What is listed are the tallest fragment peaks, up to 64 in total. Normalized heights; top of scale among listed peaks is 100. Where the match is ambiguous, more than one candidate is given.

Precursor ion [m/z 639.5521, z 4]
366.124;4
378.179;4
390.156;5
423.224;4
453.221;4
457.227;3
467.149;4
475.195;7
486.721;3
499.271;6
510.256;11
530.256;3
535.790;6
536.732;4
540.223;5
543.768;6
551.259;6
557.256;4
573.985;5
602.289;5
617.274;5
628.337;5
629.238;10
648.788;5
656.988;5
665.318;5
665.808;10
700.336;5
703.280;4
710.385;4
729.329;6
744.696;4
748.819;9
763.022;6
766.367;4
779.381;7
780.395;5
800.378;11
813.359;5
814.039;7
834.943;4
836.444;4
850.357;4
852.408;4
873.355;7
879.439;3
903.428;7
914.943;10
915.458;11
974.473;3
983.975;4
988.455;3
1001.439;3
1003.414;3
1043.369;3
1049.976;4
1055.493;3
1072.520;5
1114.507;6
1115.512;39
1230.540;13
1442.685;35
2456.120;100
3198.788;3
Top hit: VGDGNFHC(cam)ILLVDPDDAEEQRR - very likely
Mods: carbamidomethylation on C8 | Chemical formula: C107H167N33O38S | Calculated mass: 2554.1870 Da | Explained intensity: 49% | Cleavages seen: 9 of 21 | Organism: Mus musculus | Measured neutral mass: 2554.179 Da | Order not shown by the fragments: D3-H7, P14-D15, D16-R22
Marked peaks:
2456.120  y21
1115.512  y9
1442.685  y12
1230.540  y10
800.378  y20³⁺
914.943  y15²⁺
903.428  y7
700.336  y5-NH3
665.318  y11²⁺
834.943  y14²⁺
557.256  b10²⁺
852.408  p³⁺
1001.439  y8-NH3
974.473  y16-H2O²⁺

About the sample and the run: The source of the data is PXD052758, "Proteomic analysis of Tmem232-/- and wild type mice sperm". Taxonomy: Mus musculus. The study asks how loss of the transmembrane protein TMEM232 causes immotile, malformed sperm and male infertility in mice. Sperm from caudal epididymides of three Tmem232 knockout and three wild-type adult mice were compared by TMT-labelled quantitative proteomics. Experimental condition: material: sperm from caudal epididymis; time: 8 weeks old; multiplexed genotypes: Tmem232 knockout and wild type. The sample was digested using trypsin. The data come from timsTOF Pro. Fragment peaks have been charge-reduced to 1+ wherever their charge could be determined.